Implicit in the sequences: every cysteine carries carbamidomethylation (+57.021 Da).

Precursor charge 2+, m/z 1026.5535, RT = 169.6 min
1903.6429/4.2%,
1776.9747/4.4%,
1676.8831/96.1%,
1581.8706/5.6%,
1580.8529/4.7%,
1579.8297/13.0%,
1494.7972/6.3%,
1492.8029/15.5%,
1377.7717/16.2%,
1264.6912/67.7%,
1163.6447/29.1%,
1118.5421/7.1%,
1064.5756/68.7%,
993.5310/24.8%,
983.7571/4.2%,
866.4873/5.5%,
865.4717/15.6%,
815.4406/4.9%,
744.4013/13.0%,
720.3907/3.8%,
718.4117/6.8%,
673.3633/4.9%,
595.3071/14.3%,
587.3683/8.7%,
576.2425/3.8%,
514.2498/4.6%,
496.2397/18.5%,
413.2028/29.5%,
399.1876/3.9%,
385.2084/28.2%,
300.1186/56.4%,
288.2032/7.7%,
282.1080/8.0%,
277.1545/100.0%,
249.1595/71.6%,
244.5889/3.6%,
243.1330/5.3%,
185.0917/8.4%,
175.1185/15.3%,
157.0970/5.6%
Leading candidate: YLVPSDITVAQFMWIIR (99%)
PTMs: none
Formula: C98H150N22O24S
Calculated mass: 2051.0914 Da
Precursor mass error: +0.5 ppm
Matched intensity: 83%
Source protein: Gamma-aminobutyric acid receptor-associated protein-like 2 (Gabarapl2, P60521)
Observed mass: 2051.092 Da
Order not fixed by the main ion series: Y1-L2, W14-I15
Fragment assignments: 157.0970 is internal PS-CO, 175.1185 is y1, 185.0917 is internal PS, 249.1595 is a2, 277.1545 is b2, 282.1080 is internal PSD-H2O, 288.2032 is y2, 300.1186 is internal PSD, 399.1876 is internal VPSD, 413.2028 is internal PSDI, 514.2498 is internal PSDIT, 587.3683 is y4, 718.4117 is y5, 865.4717 is y6, 993.5310 is y7, 1064.5756 is y8, 1163.6447 is y9, 1264.6912 is y10, 1377.7717 is y11, 1492.8029 is y12, 1579.8297 is y13, 1676.8831 is y14

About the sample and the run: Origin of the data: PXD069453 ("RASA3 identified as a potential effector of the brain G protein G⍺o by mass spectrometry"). The material is from Mus musculus. The study asks whether activated Gαo directly binds effector proteins in the brain. Gαo complexes were immunopurified from mouse brain lysates pretreated with GDP or GTPγS, with control IgG immunoprecipitations as negative controls, in triplicate, and analysed by LC-MS/MS to find proteins enriched with active Gαo. Recorded for this sample: material: whole brain lysate immunoprecipitate; treatment: control IgG IP; extract: gel plug in-gel tryptic digest. Digestion protease: trypsin. The spectra come from Q Exactive Plus, and fragmentation was by HCD.